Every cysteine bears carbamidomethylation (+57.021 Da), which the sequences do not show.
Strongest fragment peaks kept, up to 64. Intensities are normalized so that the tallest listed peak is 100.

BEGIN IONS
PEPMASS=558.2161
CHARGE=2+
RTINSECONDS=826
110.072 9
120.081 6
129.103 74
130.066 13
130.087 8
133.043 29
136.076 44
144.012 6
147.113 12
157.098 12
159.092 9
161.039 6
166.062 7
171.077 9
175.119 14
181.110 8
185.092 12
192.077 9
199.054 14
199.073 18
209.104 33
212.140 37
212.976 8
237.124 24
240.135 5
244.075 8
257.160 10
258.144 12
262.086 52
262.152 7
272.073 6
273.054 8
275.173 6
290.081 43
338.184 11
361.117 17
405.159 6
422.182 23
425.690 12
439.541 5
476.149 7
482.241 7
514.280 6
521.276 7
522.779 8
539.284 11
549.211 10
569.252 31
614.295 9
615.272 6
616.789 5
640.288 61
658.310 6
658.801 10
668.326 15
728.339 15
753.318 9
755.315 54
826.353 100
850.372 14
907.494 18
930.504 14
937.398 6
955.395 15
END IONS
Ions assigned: 175.119 [y1] | 262.152 [y2] | 422.182 [y3] | 569.252 [y4] | 640.288 [y5] | 755.315 [y6] | 826.353 [y7] | 955.395 [y8] | 290.081 [b2] | 361.117 [b3] | 476.149 [b4] | 405.159 [y3-NH3] | 272.073 [b2-H2O] | 133.043 [a1] | 262.086 [a2] | 549.211 [p-H2O++] | 120.081 [F immonium]
First choice: CEADAFCSR [almost certain]
Modified residues: only the fixed ones
Formula: C43H66N14O17S2
Monoisotopic mass: 1114.4172 Da
Error: +0.4 ppm
Intensity explained: 44%
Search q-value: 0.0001
Species: Danio rerio
Neutral mass: 1114.418 Da

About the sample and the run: Species: Danio rerio. Sample details: material: gastrointestinal tract. Digestion protease: trypsin. Measured on Q Exactive HF (HCD).